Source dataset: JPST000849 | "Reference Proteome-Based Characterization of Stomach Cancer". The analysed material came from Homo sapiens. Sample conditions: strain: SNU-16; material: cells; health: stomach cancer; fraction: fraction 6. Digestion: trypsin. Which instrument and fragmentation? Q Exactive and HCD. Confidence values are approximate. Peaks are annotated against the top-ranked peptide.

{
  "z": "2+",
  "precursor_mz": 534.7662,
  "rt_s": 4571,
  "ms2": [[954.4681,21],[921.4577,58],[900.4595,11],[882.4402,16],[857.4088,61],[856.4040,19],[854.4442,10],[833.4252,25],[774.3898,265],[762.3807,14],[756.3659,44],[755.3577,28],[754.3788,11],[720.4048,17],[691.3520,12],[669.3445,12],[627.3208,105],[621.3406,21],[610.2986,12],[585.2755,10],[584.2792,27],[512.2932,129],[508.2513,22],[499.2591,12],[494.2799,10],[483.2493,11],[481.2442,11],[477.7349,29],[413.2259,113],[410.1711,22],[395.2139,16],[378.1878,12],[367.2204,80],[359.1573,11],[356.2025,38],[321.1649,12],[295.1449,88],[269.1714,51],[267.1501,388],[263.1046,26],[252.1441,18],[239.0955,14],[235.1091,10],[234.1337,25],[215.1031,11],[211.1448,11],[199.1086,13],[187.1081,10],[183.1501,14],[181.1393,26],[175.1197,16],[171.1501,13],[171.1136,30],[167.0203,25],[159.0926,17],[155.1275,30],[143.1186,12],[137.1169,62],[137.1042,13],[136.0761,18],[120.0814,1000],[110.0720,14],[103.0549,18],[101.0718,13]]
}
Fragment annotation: y1 +K(+8.01) at 155.1275, y2 +N at 269.1714, y3 +S at 356.2025, y4 +G at 413.2259, y5 +V at 512.2932, y6 +D at 627.3208, y7 +F at 774.3898, y8 +F at 921.4577, b2 +FF at 295.1449, y1-H2O at 137.1169, y2-NH3 at 252.1441, y4-H2O at 395.2139, y5-H2O at 494.2799, y6-NH3 at 610.2986, a2 at 267.1501, int DV-CO at 187.1081, int DV at 215.1031, int FD-CO at 235.1091, int FD at 263.1046, int DVGS at 359.1573, int FFD at 410.1711, Imm-F at 120.0814
Match: FFFDVGSNK(+8.01) (near certain, 99%)
Modified residues: a heavy SILAC label on K9
Molecular formula: C45[13C]6H69N9[15N]2O14
Calculated mass: 1067.5167 Da
Intensity explained: 75%
Protein match: Transcriptional activator protein Pur-alpha (PURA, Q00577)
Organism: Homo sapiens
Precursor neutral mass: 1067.518 Da
Order taken from the database: none